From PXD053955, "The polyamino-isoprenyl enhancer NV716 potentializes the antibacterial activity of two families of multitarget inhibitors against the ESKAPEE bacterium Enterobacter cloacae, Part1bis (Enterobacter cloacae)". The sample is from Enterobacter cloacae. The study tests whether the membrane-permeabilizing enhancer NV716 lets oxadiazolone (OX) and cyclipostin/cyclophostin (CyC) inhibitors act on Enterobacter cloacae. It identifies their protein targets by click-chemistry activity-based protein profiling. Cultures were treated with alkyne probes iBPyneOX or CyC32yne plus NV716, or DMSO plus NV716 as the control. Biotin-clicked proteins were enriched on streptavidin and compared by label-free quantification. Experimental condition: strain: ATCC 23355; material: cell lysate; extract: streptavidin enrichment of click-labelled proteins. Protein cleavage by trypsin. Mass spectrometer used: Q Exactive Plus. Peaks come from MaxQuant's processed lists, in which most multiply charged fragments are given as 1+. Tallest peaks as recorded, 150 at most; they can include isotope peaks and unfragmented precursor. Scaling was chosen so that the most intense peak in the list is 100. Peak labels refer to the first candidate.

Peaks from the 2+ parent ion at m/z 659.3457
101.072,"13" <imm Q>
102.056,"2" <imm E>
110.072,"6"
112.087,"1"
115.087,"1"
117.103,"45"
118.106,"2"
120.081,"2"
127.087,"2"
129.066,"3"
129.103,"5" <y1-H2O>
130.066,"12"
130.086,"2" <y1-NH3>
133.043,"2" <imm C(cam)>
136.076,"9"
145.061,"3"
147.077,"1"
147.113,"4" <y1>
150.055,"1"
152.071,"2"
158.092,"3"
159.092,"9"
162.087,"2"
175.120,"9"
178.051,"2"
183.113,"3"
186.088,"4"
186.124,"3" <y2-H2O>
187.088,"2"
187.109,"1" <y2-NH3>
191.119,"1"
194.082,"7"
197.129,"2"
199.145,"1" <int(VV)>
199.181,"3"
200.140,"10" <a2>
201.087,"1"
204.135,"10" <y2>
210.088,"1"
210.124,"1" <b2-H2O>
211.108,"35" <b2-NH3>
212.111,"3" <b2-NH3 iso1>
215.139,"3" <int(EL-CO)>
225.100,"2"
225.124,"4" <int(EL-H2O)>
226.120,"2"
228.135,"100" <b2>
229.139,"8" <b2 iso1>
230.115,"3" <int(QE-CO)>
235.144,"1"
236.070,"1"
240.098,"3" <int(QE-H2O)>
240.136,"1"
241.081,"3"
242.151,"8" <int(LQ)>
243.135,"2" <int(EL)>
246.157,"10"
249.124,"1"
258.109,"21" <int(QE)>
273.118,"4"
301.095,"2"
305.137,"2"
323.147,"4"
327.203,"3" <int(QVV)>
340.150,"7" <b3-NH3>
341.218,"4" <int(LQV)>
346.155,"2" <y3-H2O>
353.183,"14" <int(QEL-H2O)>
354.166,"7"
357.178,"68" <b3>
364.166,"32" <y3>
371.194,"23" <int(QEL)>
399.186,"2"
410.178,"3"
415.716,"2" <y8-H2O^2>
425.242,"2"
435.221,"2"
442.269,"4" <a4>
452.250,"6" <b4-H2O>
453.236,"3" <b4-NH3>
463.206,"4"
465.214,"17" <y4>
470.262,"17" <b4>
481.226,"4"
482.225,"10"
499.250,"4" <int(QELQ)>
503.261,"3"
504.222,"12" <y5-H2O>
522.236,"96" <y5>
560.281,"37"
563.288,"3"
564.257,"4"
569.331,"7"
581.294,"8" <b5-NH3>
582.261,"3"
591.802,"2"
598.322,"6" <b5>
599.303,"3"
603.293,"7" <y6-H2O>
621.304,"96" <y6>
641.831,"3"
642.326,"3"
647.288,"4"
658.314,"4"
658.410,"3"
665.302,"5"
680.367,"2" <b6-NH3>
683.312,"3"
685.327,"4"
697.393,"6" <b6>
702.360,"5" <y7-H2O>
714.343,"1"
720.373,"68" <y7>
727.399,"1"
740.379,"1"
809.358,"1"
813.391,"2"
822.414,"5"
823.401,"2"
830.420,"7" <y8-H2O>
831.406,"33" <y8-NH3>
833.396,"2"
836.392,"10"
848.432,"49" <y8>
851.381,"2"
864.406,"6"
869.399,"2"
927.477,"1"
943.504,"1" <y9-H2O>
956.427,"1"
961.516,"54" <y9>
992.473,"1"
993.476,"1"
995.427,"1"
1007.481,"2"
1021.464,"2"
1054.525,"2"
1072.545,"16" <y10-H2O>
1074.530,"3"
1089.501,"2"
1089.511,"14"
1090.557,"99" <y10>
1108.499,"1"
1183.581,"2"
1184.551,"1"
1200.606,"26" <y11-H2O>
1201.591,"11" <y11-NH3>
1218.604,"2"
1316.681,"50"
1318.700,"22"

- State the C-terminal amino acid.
  Lysine (K)

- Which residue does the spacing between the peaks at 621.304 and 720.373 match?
  The gap equals 99.069 and corresponds to valine (V), which has a residue mass of 99.068.

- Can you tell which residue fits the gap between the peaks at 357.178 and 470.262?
  Gap 113.084: leucine or isoleucine (L/I), residue mass 113.084.

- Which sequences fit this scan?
  #1 VQELQVVGTC[Carbamidomethyl]GK	99%

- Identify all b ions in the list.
  b2, b3, b4, b5 and b6.

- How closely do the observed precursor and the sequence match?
  +0.8 ppm, based on a calculated m/z of 659.3452.